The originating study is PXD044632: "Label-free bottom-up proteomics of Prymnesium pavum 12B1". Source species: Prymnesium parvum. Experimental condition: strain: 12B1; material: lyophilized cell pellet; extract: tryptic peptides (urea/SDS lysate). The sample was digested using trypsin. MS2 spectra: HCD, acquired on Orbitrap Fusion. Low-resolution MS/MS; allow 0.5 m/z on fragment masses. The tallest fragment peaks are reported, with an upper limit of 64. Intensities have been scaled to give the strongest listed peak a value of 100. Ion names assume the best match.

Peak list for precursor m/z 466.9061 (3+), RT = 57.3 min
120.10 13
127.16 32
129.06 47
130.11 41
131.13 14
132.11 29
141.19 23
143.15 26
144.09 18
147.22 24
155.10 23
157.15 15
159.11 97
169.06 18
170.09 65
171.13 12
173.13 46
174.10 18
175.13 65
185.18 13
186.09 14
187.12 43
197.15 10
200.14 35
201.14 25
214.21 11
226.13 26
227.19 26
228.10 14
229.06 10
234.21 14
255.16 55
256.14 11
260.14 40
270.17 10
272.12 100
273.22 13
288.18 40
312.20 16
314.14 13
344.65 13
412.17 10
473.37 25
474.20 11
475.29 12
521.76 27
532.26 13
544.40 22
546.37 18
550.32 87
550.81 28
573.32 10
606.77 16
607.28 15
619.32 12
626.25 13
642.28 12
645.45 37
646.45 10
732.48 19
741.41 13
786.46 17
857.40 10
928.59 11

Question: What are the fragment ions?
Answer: imm(W) 159.11; y1 175.13; a2 272.12; y8^2+ 473.37; y9^2+ 521.76; y10^2+ 550.32; y4 573.32; y11^2+ 606.77

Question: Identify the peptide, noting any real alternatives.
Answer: WIGPAADDEIRR
Match confidence: almost certain, 99%
Alternatives: none

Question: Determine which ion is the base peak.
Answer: m/z 272.12: a2, the first 2 residues (WI), charge 1+, minus CO.

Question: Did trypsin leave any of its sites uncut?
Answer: Uncut after R11; total 1.

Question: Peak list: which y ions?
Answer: y1, y4, y8, y9, y10 and y11.

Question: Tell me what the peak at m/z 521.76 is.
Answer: Assignment for m/z 521.76: y9^2+, i.e. the last 9 residues (PAADDEIRR), charge 2+.